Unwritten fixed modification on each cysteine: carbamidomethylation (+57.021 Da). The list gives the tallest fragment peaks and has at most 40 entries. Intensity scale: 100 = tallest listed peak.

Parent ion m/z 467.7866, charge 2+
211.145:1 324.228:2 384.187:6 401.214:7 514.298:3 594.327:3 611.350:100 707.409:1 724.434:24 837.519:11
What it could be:
1. PLIPIPER: 99%
Theoretical neutral mass: 933.5648 Da
Error: -6.5 ppm
Share of listed intensity explained: 100%
Bond coverage: 5 of 7
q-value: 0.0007
From protein: Contactin-1 (Cntn1, P12960)
Location: 228-235
Taxon: Mus musculus
Observed mass: 933.559 Da
Residues whose order the peaks leave open: P6-R8
Peak labels: {"211.145": "b(2)", "324.228": "b(3)", "384.187": "y(3)-NH3", "401.214": "y(3)", "514.298": "y(4)", "594.327": "y(5)-NH3", "611.350": "y(5)", "707.409": "y(6)-NH3", "724.434": "y(6)", "837.519": "y(7)"}

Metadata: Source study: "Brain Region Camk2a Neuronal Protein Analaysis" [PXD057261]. The biological material was derived from Mus musculus. Recorded for this sample: extract: BONCAT-labelled protein enrichment (DBCO beads). Enzyme: trypsin. Tandem mass spectra were obtained on timsTOF Pro.